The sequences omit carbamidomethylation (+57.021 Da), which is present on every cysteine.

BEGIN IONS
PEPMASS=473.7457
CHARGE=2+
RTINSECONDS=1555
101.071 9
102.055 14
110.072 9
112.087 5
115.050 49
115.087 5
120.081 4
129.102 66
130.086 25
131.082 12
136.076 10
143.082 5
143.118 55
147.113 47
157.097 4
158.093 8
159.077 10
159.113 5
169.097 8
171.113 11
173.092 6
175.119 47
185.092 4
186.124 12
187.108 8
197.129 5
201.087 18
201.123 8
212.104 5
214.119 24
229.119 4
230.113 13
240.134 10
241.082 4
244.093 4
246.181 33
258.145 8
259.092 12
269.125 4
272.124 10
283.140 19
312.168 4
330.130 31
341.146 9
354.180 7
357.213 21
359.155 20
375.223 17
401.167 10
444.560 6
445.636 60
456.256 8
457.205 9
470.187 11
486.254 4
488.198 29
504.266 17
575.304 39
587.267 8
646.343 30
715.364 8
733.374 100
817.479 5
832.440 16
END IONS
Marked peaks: [(147.113, "y1 +K"), (246.181, "y2 +V"), (375.223, "y3 +E"), (504.266, "y4 +E"), (575.304, "y5 +A"), (646.343, "y6 +A"), (733.374, "y7 +S"), (832.440, "y8 +V"), (115.050, "b1 +(carb)-A"), (214.119, "b2 +V"), (129.102, "y1-H2O"), (130.086, "y1-NH3"), (357.213, "y3-H2O"), (486.254, "y4-H2O"), (715.364, "y7-H2O"), (283.140, "b3-H2O"), (354.180, "b4-H2O"), (186.124, "a2"), (115.087, "internal AA-CO"), (131.082, "internal SA-CO"), (143.082, "internal AA"), (159.077, "internal SA"), (159.113, "internal VS-CO"), (169.097, "internal VS-H2O"), (173.092, "internal AE-CO"), (187.108, "internal VS"), (201.087, "internal AE"), (201.123, "internal EV-CO"), (212.104, "internal SAA-H2O"), (229.119, "internal EV"), (230.113, "internal SAA"), (240.134, "internal VSA-H2O"), (241.082, "internal EE-H2O"), (258.145, "internal VSA"), (259.092, "internal EE"), (272.124, "internal AAE"), (330.130, "internal AEE"), (359.155, "internal SAAE"), (401.167, "internal AAEE"), (102.055, "E immonium")]
Candidate: (carb)-AVSAAEEVK
Confidence in the match: 0.99
Other contenders: nothing close
Modifications: carbamylation on the N-terminus
Formula: C39H67N11O16
Calculated monoisotopic mass: 945.4767 Da
Precursor mass error: +0.1 ppm
Share of listed intensity explained: 70%
Backbone bonds with an ion: 8 of 8
Organism: Homo sapiens
Neutral mass: 945.477 Da
Order not shown by the fragments: none

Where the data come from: The analysed material came from Homo sapiens. Sample conditions: clinical group: histologically normal; time: adult; material: adrenal gland; extract: basic reversed-phase peptide fractionation; method: basic reversed-phase fractionation, LTQ Orbitrap Velos; fraction: 32. The proteins were cleaved with trypsin. Fragmentation method: HCD.